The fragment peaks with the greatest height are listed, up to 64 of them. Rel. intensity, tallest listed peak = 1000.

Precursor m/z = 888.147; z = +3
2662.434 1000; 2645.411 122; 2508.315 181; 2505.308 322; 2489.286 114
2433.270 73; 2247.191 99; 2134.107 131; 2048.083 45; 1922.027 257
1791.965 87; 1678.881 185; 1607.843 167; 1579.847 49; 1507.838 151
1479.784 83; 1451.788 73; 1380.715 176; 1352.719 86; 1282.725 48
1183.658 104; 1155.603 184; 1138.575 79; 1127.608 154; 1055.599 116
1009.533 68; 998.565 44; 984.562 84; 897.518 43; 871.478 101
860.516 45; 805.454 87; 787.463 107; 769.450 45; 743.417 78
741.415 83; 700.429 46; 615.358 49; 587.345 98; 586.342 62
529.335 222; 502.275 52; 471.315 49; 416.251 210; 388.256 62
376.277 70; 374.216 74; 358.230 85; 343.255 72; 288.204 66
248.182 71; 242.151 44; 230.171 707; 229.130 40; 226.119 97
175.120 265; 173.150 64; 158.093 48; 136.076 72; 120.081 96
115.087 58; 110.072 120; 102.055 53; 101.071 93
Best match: (tmt)-WLPDREEPQVQALQQLQGAAR 0.99
Mods: a TMT 6/10/11-plex tag on the N-terminus; Calculated monoisotopic mass: 2661.4190 Da; Backbone bonds with an ion: 15 of 20; Measured neutral mass: 2661.419 Da
Ions assigned:
175.12 → y1
374.22 → y4
502.28 → y5
615.36 → y6
743.42 → y7
871.48 → y8
984.56 → y9
1055.60 → y10
1183.66 → y11
1282.73 → y12
1507.84 → y14
1922.03 → y17
2134.11 → y19
2247.19 → y20
416.25 → b1
529.34 → b2
741.42 → b4
897.52 → b5
1155.60 → b7
1380.72 → b9
1479.78 → b10
1607.84 → b11
1678.88 → b12
1791.97 → b13
2048.08 → b15
158.09 → y1-NH3
229.13 → y2-NH3
1009.53 → b6-NH3
1138.58 → b7-NH3
388.26 → a1
1127.61 → a7
1352.72 → a9
1451.79 → a10
1579.85 → a11
2662.43 → prec
226.12 → int PQ
242.15 → int LQ
101.07 → immonium Q
102.06 → immonium E
230.17 → cleaved tag

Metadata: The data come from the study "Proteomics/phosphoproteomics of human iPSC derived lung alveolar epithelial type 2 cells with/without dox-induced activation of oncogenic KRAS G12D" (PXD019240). The origin of the sample is Homo sapiens. Proteolysis: trypsin. MS instrument: Q Exactive HF-X. Processing: isotope clusters collapsed and converted to charge 1; other peaks left as measured.